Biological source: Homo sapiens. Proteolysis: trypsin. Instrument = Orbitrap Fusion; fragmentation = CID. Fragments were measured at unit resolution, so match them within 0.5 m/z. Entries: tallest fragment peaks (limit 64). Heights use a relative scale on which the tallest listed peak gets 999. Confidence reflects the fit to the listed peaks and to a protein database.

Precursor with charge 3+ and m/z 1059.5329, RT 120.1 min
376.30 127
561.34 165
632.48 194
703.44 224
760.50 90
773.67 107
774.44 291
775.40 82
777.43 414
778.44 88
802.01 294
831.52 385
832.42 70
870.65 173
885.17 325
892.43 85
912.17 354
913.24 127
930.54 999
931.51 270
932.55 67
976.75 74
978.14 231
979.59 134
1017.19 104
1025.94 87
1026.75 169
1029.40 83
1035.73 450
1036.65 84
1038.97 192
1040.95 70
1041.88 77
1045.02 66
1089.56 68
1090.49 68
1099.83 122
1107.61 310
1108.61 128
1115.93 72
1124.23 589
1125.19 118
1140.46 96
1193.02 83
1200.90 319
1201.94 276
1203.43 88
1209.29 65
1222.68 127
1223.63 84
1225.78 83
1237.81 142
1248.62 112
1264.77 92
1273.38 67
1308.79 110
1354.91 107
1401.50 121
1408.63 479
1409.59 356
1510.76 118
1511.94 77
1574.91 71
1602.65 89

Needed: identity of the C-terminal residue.
K = lysine.

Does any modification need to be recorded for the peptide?
Yes, the peptide has a TMT 6/10/11-plex tag on the N-terminus, carbamidomethylation on H15, carbamidomethylation on C23 and a TMT 6/10/11-plex tag on K25.

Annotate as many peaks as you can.
y1 (376.30), y4 (777.43), y5 (892.43), y6 (979.59), y7 (1107.61), y8 (1222.68), y10 (1408.63), y11 (1602.65), y13²⁺ (912.17), y14²⁺ (976.75), y15²⁺ (1025.94), y17²⁺ (1124.23), y20²⁺ (1237.81), y21²⁺ (1273.38), y22²⁺ (1308.79), b3 (561.34), b4 (632.48), b5 (703.44), b6 (774.44), b7 (831.52), b8 (930.54), b11 (1225.78), b12 (1354.91), b14 (1574.91), b15²⁺ (885.17), b17²⁺ (978.14), b18²⁺ (1035.73), b19²⁺ (1099.83), b21²⁺ (1200.90), b22²⁺ (1264.77), b24²⁺ (1401.50), y4-NH3 (760.50), y7-H2O (1089.56), y15-H2O²⁺ (1017.19), b18-H2O²⁺ (1026.75), y11²⁺ or y19³⁺ (802.01), b6 M+1 (775.40), y4 M+1 (778.44), b7 M+1 (832.42), b8 M+1 (931.51), y7 M+1 (1108.61), y8 M+1 (1223.63), y10 M+1 (1409.59)

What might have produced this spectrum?
- [TMT6plex]-SIMAAAGVPVVEGYH[Carbamidomethyl]GEDQSDQC[Carbamidomethyl]LK[TMT6plex] [very likely]

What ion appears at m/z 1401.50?
At m/z 1401.50: b24²⁺, corresponding to the first 24 residues (SIMAAAGVPVVEGYHGEDQSDQCL), charge 2+.